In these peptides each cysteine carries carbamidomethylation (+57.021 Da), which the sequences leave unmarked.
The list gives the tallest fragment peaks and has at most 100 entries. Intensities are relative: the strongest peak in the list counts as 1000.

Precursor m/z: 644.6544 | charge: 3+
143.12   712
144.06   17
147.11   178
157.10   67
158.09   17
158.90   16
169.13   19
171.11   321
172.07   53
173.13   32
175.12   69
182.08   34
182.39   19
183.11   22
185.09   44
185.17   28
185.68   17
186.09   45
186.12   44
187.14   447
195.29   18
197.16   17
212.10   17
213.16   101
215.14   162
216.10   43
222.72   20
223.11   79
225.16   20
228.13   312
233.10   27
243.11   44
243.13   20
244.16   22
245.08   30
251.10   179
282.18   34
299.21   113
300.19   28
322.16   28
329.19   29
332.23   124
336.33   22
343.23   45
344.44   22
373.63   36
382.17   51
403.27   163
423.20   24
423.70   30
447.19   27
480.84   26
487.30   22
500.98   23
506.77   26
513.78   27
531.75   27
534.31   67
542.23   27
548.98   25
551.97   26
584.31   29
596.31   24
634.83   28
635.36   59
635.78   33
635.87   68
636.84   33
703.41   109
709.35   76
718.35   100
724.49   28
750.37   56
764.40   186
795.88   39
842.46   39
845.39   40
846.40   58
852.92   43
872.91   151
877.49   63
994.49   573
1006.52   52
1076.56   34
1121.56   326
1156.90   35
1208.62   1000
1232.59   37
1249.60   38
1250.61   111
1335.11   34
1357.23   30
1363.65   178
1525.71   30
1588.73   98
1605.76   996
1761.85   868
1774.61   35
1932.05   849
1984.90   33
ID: AVGVGNANQDELETMAGKK (confidence 0.99)
Theoretical neutral mass: 1930.9418 Da
Matched intensity: 49%
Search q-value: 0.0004
Organism: Mus musculus
Peak labels: 1605.76: y15, 1761.85: y17, 143.12: a2, 1121.56: y10, 171.11: b2, 228.13: b3, 764.40: y7, 147.11: y1, 1363.65: y12, 403.27: y4, 215.14: EL-CO internal, 872.91: y17-NH3^2, 332.23: y3, 1588.73: y15-NH3, 157.10: VG internal, 534.31: y5, 877.49: y8, 635.36: y6, 172.07: GN internal, 1006.52: y9, 186.09: NA internal, 243.11: NQ internal, 186.12: GK internal, 852.92: y16^2, 1232.59: y11-NH3, 245.08: DE internal, 233.10: TM internal, 243.13: EL internal, 158.09: NA-CO internal

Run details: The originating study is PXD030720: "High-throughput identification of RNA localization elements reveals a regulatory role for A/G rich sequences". The origin of the sample is Mus musculus. Sample conditions: material: RNA pull-down eluate from differentiated neuronal cell lysate; extract: desthiobiotinylated RNA affinity purification. Protein digestion was performed with trypsin. Mass spectrometer: Q Exactive HF. Multiply charged fragments may be listed at their singly charged m/z, since the data were charge-deconvoluted.